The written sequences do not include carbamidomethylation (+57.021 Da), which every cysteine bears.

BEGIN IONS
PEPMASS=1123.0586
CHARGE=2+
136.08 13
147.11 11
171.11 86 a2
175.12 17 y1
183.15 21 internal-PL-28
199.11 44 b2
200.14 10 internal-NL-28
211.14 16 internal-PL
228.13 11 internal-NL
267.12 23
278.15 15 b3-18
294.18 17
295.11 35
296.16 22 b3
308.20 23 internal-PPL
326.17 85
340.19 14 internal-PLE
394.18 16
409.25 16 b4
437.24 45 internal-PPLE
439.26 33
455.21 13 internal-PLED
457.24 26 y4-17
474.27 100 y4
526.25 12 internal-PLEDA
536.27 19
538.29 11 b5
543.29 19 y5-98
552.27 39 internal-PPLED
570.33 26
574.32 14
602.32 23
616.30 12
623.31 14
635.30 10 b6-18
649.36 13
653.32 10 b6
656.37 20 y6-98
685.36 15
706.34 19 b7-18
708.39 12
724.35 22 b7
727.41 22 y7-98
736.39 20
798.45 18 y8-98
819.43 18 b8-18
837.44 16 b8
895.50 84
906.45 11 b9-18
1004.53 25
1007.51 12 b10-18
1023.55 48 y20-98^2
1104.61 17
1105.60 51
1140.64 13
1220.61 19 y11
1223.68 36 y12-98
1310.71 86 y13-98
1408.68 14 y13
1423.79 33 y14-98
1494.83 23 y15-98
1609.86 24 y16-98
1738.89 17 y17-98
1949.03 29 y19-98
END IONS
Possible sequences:
1. TPPLEDALSTPNLAALS(ph)PTTR [99%]
Elemental formula: C94H158N25O36P
Calculated monoisotopic mass: 2244.1039 Da
Matched intensity: 64%
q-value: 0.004
Observed mass: 2244.103 Da

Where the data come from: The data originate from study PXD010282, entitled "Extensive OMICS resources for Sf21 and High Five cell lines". Species in the dataset: Spodoptera frugiperda and Trichoplusia ni. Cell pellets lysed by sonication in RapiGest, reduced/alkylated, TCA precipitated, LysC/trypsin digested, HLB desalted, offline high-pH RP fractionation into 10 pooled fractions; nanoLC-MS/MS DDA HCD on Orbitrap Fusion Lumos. Conditions of this sample: strain: Sf21; material: cells; extract: tryptic peptides, high pH reversed-phase prefractionated; method: MaxQuant Andromeda peak list, HCD FTMS. The protease used was trypsin. These are deconvoluted peaks, so an ion of higher charge, the precursor included, can appear at its 1+ m/z.